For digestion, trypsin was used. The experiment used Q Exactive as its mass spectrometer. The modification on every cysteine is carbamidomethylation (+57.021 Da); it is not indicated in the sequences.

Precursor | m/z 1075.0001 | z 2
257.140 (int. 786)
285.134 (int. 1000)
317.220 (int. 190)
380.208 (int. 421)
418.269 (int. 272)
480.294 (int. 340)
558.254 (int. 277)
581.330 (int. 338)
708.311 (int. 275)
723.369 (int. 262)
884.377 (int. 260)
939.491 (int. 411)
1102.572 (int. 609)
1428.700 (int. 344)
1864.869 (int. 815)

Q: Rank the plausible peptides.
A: HFLCYYYYGGMIYTGLK
Confidence: 99%

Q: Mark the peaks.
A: b2 (285.134); y15 (1864.869); a2 (257.140); y10 (1102.572); b3-H2O (380.208); y9 (939.491); y12 (1428.700); y5 (581.330); b4 (558.254); y4 (418.269); b6 (884.377); y3 (317.220)

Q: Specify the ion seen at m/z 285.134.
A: For m/z 285.134, the assignment is b2: the first 2 residues (HF), charge 1+.

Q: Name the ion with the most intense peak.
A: The ion b2 gives the peak at m/z 285.134; it corresponds to the first 2 residues (HF), charge 1+.